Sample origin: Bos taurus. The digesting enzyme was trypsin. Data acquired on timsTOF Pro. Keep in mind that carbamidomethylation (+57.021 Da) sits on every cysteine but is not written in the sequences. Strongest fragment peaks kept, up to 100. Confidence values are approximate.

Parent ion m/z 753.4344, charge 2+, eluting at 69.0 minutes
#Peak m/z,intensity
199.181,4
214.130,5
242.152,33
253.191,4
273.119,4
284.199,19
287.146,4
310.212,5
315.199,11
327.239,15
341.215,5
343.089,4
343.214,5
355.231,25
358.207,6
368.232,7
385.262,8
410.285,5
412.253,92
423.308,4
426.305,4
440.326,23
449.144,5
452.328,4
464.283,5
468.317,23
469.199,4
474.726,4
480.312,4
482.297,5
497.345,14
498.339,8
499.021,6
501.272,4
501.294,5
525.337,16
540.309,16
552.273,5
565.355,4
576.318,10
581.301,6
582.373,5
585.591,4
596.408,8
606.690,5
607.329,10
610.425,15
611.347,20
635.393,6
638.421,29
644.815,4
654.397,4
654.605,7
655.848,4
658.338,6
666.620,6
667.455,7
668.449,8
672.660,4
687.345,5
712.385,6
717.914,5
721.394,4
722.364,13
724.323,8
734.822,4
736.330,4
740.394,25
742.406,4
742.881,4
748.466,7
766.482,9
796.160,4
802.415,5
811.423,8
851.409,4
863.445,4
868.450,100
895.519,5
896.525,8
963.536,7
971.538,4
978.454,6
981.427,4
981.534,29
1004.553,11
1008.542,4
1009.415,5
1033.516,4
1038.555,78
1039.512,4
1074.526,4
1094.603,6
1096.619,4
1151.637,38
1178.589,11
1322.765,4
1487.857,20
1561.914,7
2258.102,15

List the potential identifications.
  ALGLLGLGAEAQPPAK, confident

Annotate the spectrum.
- 242.152: b3
- 315.199: y3
- 327.239: a4
- 341.215: int(GLLG)
- 355.231: b4
- 412.253: y4
- 468.317: b5
- 497.345: a6
- 525.337: b6
- 540.309: y5
- 576.318: y12^2
- 610.425: a7
- 611.347: y6
- 638.421: b7
- 717.914: y15^2
- 740.394: y7
- 748.466: b9-18
- 766.482: b9
- 811.423: y8
- 851.409: y9-17
- 868.450: y9
- 895.519: b10
- 981.534: y10
- 1038.555: y11
- 1094.603: b12
- 1151.637: y12

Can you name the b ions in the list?
b3, b4, b5, b6, b7, b9, b10 and b12.

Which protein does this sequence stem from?
Major vault protein (MVP, Q3SYU9), residues 845 to 860.

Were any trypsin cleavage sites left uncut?
Zero.

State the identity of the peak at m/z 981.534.
m/z 981.534 represents y10, namely the last 10 residues (LGAEAQPPAK), charge 1+.